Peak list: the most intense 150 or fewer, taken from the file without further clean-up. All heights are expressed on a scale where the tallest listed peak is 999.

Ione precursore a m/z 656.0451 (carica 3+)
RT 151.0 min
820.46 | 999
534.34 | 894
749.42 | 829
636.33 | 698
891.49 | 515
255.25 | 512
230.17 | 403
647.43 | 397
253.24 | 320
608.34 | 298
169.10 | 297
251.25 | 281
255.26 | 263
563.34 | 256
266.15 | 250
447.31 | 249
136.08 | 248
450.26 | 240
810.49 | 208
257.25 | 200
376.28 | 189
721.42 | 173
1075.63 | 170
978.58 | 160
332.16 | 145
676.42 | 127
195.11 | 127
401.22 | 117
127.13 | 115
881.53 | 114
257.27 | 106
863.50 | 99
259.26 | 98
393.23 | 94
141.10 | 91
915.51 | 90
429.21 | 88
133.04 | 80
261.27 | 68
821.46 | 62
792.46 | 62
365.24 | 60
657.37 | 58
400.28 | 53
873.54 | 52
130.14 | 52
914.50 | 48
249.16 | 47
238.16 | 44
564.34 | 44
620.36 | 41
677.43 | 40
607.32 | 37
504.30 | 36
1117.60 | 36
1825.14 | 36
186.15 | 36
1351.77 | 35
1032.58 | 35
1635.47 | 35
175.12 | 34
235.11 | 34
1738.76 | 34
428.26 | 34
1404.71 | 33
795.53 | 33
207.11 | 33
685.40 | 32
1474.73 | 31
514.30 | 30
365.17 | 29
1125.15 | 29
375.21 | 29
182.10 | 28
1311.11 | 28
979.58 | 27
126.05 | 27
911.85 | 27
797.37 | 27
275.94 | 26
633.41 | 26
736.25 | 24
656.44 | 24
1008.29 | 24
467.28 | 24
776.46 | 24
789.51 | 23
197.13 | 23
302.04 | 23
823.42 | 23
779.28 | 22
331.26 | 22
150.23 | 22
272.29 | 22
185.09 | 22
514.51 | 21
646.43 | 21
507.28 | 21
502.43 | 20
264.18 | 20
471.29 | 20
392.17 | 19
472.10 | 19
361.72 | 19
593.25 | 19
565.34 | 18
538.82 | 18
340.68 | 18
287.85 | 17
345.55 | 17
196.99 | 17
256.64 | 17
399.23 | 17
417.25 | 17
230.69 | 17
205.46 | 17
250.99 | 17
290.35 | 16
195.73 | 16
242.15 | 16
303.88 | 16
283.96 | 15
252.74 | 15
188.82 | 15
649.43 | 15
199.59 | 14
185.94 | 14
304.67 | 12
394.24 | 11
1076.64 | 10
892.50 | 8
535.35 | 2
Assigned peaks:
y1 +K[+229.1629]	376.28
y2 +A	447.31
y3 +S	534.34
y4 +I	647.43
y5 +Y	810.49
y6 +A	881.53
y7 +P	978.58
y8 +P	1075.63
b1 +[+229.1629]-Y	393.23
b2 +G	450.26
b3 +W	636.33
b4 +L	749.42
b5 +A	820.46
b6 +A	891.49
a1	365.24
a3	608.34
a4	721.42
a5	792.46
a6	863.50
int(AP-CO)	141.10
int(AP)	169.10
int(PP)	195.11
int(AY-CO)	207.11
int(AY)	235.11
int(APP)	266.15
int(PAY)	332.16
int(PPAY)	429.21
imm. Y	136.08
intact tag	230.17
tag reporter	127.13
tag reporter	130.14
b1 iso1	394.24
y3 iso1	535.35
b5 iso1	821.46
b6 iso1	892.50
y7 iso1	979.58
y8 iso1	1076.64
Peptide: [+229.1629]-YGWLAAPPAYISAK[+229.1629] - very high, 99%
Modified residues: a TMT 6/10/11-plex tag on the N-terminus and a TMT 6/10/11-plex tag on K14
Molecular formula: C90[13C]8H146N18[15N]2O22
Calculated monoisotopic mass: 1965.1130 Da
Error: +0.3 ppm
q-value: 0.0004
Neutral mass: 1965.113 Da
Apparently also in the isolation window: [+229.1629]-LGYILTC[+57.0215]PSNLGTGLR (3+), giving y1 175.12, b2 400.28, b3 563.34, b4 676.42, b5 789.51, y9 914.50

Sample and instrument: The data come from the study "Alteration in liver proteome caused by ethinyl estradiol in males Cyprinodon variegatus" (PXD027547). Sample organism: Cyprinodon variegatus. Experimental condition: run type: fraction series; material: liver; sex: male; TMT mix: 5 ethinyl estradiol 100 ng/L pools and 5 solvent control (DMSO) pools; time: 7 days exposure. Protein cleavage by trypsin. Analysis was carried out on LTQ Orbitrap Elite.